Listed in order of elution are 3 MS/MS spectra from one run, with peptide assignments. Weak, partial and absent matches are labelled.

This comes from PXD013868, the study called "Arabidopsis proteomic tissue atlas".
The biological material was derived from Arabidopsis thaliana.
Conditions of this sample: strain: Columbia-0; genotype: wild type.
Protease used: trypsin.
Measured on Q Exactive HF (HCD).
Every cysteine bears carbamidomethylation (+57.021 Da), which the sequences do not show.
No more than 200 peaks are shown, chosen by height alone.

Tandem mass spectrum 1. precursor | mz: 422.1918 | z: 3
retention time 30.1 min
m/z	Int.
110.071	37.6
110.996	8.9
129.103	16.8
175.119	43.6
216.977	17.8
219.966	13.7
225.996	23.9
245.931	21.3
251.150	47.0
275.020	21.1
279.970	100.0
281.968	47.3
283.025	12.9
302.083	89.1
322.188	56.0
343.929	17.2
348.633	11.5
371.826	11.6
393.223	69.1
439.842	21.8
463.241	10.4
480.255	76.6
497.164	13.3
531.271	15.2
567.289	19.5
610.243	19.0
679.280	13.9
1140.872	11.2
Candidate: IHEDDSSSAFR selected as M+1 (prob. 99%)
Neutral mass: 1263.554 Da (M+1 peak)
Fragment annotation: 480.255 y4; 393.223 y3; 322.188 y2; 251.150 b2; 175.119 y1; 110.071 imm H; 567.289 y5; 610.243 b5; 497.164 int. HEDD

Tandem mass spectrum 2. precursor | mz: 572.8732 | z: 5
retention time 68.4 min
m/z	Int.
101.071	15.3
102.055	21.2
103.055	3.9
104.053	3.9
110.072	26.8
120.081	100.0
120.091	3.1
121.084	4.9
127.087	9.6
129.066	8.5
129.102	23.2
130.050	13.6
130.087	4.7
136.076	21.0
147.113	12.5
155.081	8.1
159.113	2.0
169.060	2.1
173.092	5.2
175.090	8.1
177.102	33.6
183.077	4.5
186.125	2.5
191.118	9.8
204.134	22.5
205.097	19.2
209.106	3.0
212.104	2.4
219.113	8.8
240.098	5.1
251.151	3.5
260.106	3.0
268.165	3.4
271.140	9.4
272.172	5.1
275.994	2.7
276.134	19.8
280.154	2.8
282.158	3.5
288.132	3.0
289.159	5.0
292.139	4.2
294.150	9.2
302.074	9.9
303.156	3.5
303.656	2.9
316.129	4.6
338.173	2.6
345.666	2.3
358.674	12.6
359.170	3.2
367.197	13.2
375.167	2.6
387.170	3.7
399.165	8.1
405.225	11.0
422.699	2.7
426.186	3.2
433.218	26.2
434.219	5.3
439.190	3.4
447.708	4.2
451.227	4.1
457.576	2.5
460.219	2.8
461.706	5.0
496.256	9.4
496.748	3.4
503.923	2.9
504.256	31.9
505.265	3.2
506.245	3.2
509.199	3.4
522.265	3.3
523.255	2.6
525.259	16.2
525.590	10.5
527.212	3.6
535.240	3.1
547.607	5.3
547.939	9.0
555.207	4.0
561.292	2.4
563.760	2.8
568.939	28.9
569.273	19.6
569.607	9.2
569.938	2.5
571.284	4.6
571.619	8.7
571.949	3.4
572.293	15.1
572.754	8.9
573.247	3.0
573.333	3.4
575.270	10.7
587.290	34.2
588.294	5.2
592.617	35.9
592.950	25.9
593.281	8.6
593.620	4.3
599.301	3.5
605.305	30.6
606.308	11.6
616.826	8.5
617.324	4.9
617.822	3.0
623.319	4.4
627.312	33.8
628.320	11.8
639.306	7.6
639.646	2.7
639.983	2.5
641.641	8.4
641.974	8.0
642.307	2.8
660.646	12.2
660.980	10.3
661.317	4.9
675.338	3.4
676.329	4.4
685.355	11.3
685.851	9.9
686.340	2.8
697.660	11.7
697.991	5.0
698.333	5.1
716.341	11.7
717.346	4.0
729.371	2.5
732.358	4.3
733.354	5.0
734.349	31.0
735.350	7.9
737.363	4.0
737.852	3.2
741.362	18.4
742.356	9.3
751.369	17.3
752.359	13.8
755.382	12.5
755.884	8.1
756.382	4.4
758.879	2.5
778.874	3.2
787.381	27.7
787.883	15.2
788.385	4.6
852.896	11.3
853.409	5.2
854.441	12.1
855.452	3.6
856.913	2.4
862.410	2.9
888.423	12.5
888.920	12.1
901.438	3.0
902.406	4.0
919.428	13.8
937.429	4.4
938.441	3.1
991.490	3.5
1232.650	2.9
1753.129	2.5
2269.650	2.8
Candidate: EAIHATEQGFAMGM[Oxidation]HGALHINPYYGK selected as M+1 (prob. 90%); alternatively EAIHATEQGFAM[Oxidation]GMHGALHINPYYGK selected as M+1 (prob. 10%)
Neutral mass: 2859.330 Da (M+1 peak)
Fragment annotation under the best match: 120.081 imm F; 592.617 y16+++; 627.312 y5; 177.102 int. GF-CO; 504.256 b5-H2O; 734.349 b7-H2O; 605.305 b6-H2O; 568.939 y15+++; 787.381 y14++; 110.072 imm H; 433.218 b4-H2O; 592.950 y16+++ isotope; 129.102 y1-H2O; 204.134 y2; 102.055 a1; 136.076 imm Y; 276.134 int. GFA; 569.273 y15+++ isotope; 205.097 int. GF; 741.362 y6; 525.259 y14+++; 101.071 imm Q; 787.883 y14++ isotope; 752.359 b7; 919.428 b9-H2O; 367.197 y3; 755.382 y14-CH4SO++; 147.113 y1; 888.423 y16++; 660.646 y18+++; 888.920 y16++ isotope; 854.441 y7; 628.320 y5 isotope; 606.308 b6-H2O isotope; 685.355 y12++; 852.896 y15++; 525.590 y14+++ isotope; 660.980 y18+++ isotope; 685.851 y12++ isotope; 191.118 int. FA-CO; 496.256 y8++; 569.607 y15+++ 2nd isotope; 219.113 int. FA; 593.281 y16+++ 2nd isotope; 129.066 int. GA; 616.826 y11++; 641.641 y17+++; 755.884 y14-CH4SO++ isotope; 641.974 y17+++ isotope; 735.350 b7-H2O isotope; 434.219 b4-H2O isotope; 173.092 a2; 617.324 y11++ isotope; 121.084 imm F isotope; 661.317 y18+++ 2nd isotope; 130.087 y1-NH3; 788.385 y14++ 2nd isotope; 183.077 b2-H2O; 937.429 b9; 756.382 y14-CH4SO++ 2nd isotope; 623.319 b6; 593.620 y16+++ 3rd isotope; 451.227 b4; 104.053 imm M; 855.452 y7 isotope; 303.156 b6-H2O++; 991.490 y8; 251.151 int. IH; 439.190 int. HATE; 522.265 b5; 778.874 y14-NH3++; 506.245 y13+++; 617.822 y11++ 2nd isotope; 260.106 int. AMG; 303.656 b6-H2O++ isotope; 862.410 b8-H2O; 1232.650 y11; 642.307 y17+++ 2nd isotope; 460.219 b9-H2O++; 375.167 int. NPY; 569.938 y15+++ 3rd isotope; 758.879 y13++; 186.125 y2-H2O; 212.104 int. NP

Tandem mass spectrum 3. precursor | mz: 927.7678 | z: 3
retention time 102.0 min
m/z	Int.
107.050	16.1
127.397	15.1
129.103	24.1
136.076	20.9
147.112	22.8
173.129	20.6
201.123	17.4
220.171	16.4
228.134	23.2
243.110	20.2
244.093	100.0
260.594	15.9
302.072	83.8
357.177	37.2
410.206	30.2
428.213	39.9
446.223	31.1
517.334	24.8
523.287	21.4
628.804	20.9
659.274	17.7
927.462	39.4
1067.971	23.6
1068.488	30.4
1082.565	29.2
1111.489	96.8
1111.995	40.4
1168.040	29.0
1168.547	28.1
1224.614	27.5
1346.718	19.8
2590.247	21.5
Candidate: SSSLALSSETSLM[Oxidation]DMAQYTEDLKEK selected as M+1 (prob. 55%); alternatively SSSLALSSETSLMDM[Oxidation]AQYTEDLKEK selected as M+1 (prob. 35%)
Neutral mass: 2780.282 Da (M+1 peak)
Fragment annotation under the best match: 244.093 b3-H2O; 1111.489 y19++; 1111.995 y19++ isotope; 428.213 b5-H2O; 357.177 b4-H2O; 446.223 b5; 1168.040 y20++; 1168.547 y20++ isotope; 1224.614 y10; 517.334 y4; 129.103 y1-H2O; 1067.971 y18++; 147.112 y1; 136.076 imm Y; 173.129 int. SL-CO; 201.123 int. SL